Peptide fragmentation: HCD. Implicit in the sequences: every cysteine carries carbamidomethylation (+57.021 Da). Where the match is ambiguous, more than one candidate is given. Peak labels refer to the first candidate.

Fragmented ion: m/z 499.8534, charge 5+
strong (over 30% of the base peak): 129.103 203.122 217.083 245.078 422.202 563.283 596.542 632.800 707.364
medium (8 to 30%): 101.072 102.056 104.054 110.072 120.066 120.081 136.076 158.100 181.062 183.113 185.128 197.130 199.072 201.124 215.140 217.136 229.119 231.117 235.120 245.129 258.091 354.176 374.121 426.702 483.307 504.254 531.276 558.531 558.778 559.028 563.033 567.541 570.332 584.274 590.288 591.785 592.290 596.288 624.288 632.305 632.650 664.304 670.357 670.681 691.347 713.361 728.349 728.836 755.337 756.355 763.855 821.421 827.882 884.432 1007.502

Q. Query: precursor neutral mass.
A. 2494.231 Da, calculated as (m/z − 1.00728) × 5.

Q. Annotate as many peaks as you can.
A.
Q immonium 101.072
y1-H2O 102.056
M immonium 104.054
H immonium 110.072
y1 120.066
a2 201.124
b2 229.119
y3 354.176
internal DEE 374.121
y16^3 632.650
y11^2 664.304
y17^3 670.357
y18^3 713.361
y12^2 728.349
y13-NH3^2 755.337
y13^2 763.855
y14^2 827.882
y15^2 884.432

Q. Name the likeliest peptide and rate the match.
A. LDEELKIQAQEDREKGQMPHT
How sure: 99%

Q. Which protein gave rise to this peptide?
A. Mitochondrial import inner membrane translocase subunit TIM16 (PAM16, Q9Y3D7), residues 105 to 125.

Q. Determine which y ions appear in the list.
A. y1, y3, y11, y12, y13, y14, y15, y16, y17 and y18.

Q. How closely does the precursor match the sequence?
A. Error +7.4 ppm vs. calculated m/z 499.8497.

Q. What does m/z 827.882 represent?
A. The ion y14^2 gives the peak at m/z 827.882; it corresponds to the last 14 residues (QAQEDREKGQMPHT), charge 2+.